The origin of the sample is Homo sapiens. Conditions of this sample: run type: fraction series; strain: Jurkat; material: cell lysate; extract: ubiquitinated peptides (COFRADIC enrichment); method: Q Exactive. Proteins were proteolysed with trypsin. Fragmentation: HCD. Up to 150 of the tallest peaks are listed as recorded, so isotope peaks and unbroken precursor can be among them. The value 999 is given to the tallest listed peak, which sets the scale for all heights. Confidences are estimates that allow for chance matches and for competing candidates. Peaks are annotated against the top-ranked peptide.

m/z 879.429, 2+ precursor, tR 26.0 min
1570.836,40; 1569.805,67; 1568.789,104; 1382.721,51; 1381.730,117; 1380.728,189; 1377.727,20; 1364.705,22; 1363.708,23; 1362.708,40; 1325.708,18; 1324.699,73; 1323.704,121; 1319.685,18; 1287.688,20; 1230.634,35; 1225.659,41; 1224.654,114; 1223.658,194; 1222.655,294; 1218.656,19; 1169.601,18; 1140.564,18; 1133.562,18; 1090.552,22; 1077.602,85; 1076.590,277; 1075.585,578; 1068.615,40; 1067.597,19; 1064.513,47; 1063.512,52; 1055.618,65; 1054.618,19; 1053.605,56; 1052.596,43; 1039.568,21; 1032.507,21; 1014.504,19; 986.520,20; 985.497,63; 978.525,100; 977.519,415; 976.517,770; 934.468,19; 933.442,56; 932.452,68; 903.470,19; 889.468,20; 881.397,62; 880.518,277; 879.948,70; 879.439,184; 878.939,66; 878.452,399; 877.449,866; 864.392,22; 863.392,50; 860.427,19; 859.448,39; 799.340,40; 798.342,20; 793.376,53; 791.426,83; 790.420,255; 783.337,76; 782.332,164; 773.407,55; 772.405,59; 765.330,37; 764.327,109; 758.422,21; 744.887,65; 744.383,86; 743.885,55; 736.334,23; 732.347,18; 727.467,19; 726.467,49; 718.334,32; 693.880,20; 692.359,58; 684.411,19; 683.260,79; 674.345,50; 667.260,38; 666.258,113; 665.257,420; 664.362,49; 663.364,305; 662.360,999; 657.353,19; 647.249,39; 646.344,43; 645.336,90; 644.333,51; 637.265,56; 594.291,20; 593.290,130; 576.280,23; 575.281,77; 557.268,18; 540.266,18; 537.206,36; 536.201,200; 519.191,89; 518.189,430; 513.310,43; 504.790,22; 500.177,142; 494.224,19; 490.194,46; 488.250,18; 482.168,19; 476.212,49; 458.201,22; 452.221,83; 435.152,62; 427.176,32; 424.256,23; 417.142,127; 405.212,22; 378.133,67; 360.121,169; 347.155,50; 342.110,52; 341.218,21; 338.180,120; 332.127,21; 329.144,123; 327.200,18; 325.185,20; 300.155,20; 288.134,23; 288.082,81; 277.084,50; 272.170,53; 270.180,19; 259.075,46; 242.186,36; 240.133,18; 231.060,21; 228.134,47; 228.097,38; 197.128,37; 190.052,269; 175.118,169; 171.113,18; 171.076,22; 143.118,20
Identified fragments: 175.118 -> y1, 190.052 -> b1, 228.134 -> int. LN, 259.075 -> b2-H2O, 277.084 -> b2, 325.185 -> int. PLN, 338.180 -> y2, 347.155 -> int. STGT, 360.121 -> b3-H2O, 378.133 -> b3, 405.212 -> int. GTFV, 417.142 -> b4-H2O, 435.152 -> b4, 452.221 -> y3, 488.250 -> int. PLNY, 518.189 -> b5-H2O, 519.191 -> b5-H2O 13C, 536.201 -> b5, 537.206 -> b5 13C, 645.336 -> y5-NH3, 646.344 -> y5-NH3 13C, 662.360 -> y5, 663.364 -> y5 13C, 664.362 -> y5 13C2, 665.257 -> b6-H2O, 666.258 -> b6-H2O 13C, 667.260 -> b6-H2O 13C2, 683.260 -> b6, 718.334 -> b7-CH4SO, 764.327 -> b7-H2O, 765.330 -> b7-H2O 13C, 782.332 -> b7, 783.337 -> b7 13C, 790.420 -> y6, 791.426 -> y6 13C, 859.448 -> y7-H2O, 860.427 -> y7-NH3, 863.392 -> b8-H2O, 864.392 -> b8-H2O 13C, 877.449 -> y7, 878.452 -> y7 13C, 881.397 -> b8, 976.517 -> y8, 977.519 -> y8 13C, 978.525 -> y8 13C2, 1075.585 -> y9, 1076.590 -> y9 13C, 1077.602 -> y9 13C2, 1222.655 -> y10, 1223.658 -> y10 13C, 1224.654 -> y10 13C2, 1225.659 -> y10 13C3, 1323.704 -> y11, 1324.699 -> y11 13C, 1325.708 -> y11 13C2, 1362.708 -> y12-H2O, 1363.708 -> y12-H2O 13C, 1364.705 -> y12-H2O 13C2, 1380.728 -> y12, 1381.730 -> y12 13C, 1568.789 -> y14, 1569.805 -> y14 13C
Proposed sequence: (+42.01)-M(+15.99)STGTFVVSQPLNYR (confident, 99%)
Modifications: acetylation on the N-terminus and oxidation on M1; Calculated monoisotopic mass: 1756.8454 Da; Cleavages seen: 13 of 14; Residues whose order the peaks leave open: P11-L12